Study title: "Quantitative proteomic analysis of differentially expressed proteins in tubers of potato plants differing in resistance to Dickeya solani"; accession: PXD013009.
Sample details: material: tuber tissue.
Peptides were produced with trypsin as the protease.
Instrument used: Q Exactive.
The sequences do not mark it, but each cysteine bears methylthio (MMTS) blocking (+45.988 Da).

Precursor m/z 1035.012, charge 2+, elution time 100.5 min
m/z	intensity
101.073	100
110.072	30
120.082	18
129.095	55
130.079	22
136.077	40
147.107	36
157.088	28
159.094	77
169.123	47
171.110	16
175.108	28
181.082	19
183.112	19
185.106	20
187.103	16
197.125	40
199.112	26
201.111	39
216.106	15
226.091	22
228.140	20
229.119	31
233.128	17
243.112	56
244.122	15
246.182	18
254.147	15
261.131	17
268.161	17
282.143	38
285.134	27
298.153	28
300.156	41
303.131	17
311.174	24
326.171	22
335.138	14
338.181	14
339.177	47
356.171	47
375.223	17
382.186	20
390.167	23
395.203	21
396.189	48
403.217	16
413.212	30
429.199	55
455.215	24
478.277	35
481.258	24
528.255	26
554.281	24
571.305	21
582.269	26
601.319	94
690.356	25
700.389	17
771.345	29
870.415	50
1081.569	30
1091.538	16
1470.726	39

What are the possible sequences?
QNLGWPYEPFHVPEEVK
ID confidence: 0.99

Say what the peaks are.
246.182 = y2 +VK | 375.223 = y3 +E | 601.319 = y5 +PE | 700.389 = y6 +V | 1081.569 = y9 +PFH | 1470.726 = y12 +PYE | 243.112 = b2 +QN | 413.212 = b4 +LG | 338.181 = b3-H2O | 395.203 = b4-H2O | 396.189 = b4-NH3 | 582.269 = b5-NH3 | 101.073 = a1 | 326.171 = VPE internal | 382.186 = PFH internal | 390.167 = PYE internal | 455.215 = VPEE internal | 481.258 = PFHV internal | 771.345 = PYEPFH internal | 110.072 = Imm-H | 120.082 = Imm-F | 136.077 = Imm-Y | 159.094 = Imm-W